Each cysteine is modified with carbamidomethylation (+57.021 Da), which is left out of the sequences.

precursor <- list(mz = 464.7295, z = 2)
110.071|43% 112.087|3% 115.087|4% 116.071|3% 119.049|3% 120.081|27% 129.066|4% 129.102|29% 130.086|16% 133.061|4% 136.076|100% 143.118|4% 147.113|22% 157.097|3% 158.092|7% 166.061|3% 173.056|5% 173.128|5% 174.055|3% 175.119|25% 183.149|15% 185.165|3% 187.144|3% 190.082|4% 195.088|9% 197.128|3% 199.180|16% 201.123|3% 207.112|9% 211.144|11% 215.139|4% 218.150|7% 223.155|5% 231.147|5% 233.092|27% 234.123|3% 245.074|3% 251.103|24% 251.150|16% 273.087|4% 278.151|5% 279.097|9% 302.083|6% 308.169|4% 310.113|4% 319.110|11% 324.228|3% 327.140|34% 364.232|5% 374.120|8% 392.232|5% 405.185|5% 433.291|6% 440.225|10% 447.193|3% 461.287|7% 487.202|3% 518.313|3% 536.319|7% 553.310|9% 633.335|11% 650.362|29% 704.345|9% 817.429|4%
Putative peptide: YDPLLHGN (prob. 99%)
PTMs: none
Mass error: -0.6 ppm
Explained intensity: 52%
Neutral mass: 927.444 Da
Cleavage: one end was not made by the enzyme
Annotation: y1 133.06, y2 190.08, y3 327.14, y4 440.23, y5 553.31, y6 650.36, b2 279.10, y2-NH3 173.06, y3-NH3 310.11, y6-NH3 633.34, a2 251.10, int. PL-CO 183.15, int. HG 195.09, int. PL 211.14, int. LH-CO 223.16, int. LH 251.15, int. LHG 308.17, int. PLL 324.23, int. LLH 364.23, int. PLLH 461.29, immonium H 110.07, immonium Y 136.08

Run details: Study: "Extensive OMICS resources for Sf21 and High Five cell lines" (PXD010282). Species listed for the study: Spodoptera frugiperda and Trichoplusia ni. Enzyme: trypsin. Charge deconvolution was applied to those fragments whose charge was readable.